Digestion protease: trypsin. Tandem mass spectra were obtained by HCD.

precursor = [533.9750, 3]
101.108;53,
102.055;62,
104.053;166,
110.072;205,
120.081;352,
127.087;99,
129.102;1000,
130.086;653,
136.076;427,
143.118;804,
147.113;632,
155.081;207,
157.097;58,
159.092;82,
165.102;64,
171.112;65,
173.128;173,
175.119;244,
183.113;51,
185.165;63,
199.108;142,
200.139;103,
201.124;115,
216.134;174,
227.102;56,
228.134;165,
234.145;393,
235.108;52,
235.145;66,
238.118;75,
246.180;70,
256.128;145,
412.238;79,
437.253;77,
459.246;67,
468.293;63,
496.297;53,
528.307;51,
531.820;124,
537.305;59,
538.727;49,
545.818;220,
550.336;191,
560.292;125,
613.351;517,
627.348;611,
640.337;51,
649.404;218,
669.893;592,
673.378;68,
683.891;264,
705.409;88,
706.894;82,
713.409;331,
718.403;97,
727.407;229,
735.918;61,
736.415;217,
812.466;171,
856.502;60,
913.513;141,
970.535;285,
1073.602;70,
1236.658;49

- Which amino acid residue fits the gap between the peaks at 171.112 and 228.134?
  Difference 57.022, in line with glycine (G) (residue mass 57.021).

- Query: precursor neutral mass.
  Applying (m/z − 1.00728) × 3 yields 1598.903 Da.

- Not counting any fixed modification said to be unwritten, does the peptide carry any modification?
  Yes, namely carbamidomethylation on the N-terminus.

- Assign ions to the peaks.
  101.108 is imm K, 127.087 is internal-GP-CO, 129.102 is y1-H2O+, 130.086 is y1-NH3+, 136.076 is imm Y, 143.118 is a1+, 147.113 is y1+, 155.081 is internal-GP, 159.092 is imm W, 171.112 is b1+, 173.128 is internal-LS-CO, 183.113 is internal-LS-H2O, 200.139 is a2+, 201.124 is internal-LS, 216.134 is y2-H2O+, 228.134 is b2+, 234.145 is y2+, 235.108 is internal-AY, 412.238 is b6++, 537.305 is b9-NH3++, 545.818 is b9++, 627.348 is b10++, 683.891 is b11++, 706.894 is y12-NH3++, 718.403 is b12-H2O++, 727.407 is b12++, 1073.602 is b9-NH3+, 1236.658 is b10-NH3+

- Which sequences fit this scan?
  1) [+57.0215]-LGPWRRPVAYLSK: fairly confident

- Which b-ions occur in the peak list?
  b1, b2, b6, b9, b10, b11 and b12.

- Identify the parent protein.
  Gag-Pol polyprotein (gag-pro-pol, G4V4Z1, Mus musculus), residues 1042 to 1054; the same sequence is also encoded elsewhere (other genes: 8).

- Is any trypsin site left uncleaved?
  1: after R5.

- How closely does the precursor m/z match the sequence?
  The calculated value is m/z 533.9755, and the resulting error is -0.8 ppm.